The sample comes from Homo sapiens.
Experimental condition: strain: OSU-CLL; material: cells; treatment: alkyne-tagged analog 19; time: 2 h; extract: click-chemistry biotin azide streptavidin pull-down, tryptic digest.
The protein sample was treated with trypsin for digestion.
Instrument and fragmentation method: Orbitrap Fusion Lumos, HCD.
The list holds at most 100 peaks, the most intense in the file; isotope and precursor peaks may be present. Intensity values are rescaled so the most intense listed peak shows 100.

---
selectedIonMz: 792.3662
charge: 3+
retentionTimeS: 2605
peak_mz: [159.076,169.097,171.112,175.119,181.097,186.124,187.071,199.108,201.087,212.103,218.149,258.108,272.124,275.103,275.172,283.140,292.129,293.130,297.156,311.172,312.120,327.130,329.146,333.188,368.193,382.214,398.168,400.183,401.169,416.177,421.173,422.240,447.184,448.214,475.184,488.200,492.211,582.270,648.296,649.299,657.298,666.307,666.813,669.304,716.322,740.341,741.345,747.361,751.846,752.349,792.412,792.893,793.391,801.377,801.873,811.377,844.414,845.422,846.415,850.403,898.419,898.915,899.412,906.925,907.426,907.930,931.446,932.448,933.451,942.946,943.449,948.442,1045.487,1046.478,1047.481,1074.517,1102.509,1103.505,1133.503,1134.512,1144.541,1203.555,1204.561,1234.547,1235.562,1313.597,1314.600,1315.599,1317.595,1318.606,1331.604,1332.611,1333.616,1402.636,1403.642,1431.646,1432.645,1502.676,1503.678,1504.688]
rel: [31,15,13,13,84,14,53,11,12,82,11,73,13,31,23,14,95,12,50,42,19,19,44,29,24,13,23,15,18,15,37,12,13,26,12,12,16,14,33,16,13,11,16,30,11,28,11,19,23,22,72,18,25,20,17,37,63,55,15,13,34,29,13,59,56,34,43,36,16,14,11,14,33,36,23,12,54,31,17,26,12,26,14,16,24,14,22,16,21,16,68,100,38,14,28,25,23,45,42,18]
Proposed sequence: YQEAAPNVANNTGPHAASC[Carbamidomethyl]FGAK (almost certain)
Molecular formula: C101H151N31O34S | Calculated monoisotopic mass: 2374.0760 Da | Precursor error: +0.3 ppm | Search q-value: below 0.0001 | Protein match: Catenin delta-1 (CTNND1, O60716) | Observed mass: 2374.077 Da | Stretches of unproven order: Y1-Q2, P6-N7, A22-K23
Annotated peaks: {"218.15": "y2 +AK", "275.17": "y3 +G", "422.24": "y4 +F", "582.27": "y5 +C[Carbamidomethyl]", "669.30": "y6 +S", "740.34": "y7 +A", "811.38": "y8 +A", "948.44": "y9 +H", "1045.49": "y10 +P", "1102.51": "y11 +G", "1203.56": "y12 +T", "1317.60": "y13 +N", "1431.65": "y14 +N", "716.32": "y14^2+", "1502.68": "y15 +A", "751.85": "y15^2+", "801.38": "y16^2+ +V", "906.93": "y18^2+ +PN", "292.13": "b2 +YQ", "421.17": "b3 +E", "492.21": "b4 +A", "898.42": "y18-NH3^2+", "275.10": "b2-NH3", "475.18": "b4-NH3", "272.12": "internal EAA", "283.14": "internal APN", "311.17": "internal PNV", "329.15": "internal QEA", "400.18": "internal QEAA", "293.13": "b2 M+1", "741.35": "y7 M+1", "752.35": "y15^2+ M+1", "801.87": "y16^2+ M+1", "898.92": "y18-NH3^2+ M+1", "899.41": "y18-NH3^2+ M+2", "907.43": "y18^2+ M+1", "907.93": "y18^2+ M+2", "1103.51": "y11 M+1", "1204.56": "y12 M+1", "1318.61": "y13 M+1", "1432.65": "y14 M+1", "1503.68": "y15 M+1", "1504.69": "y15 M+2"}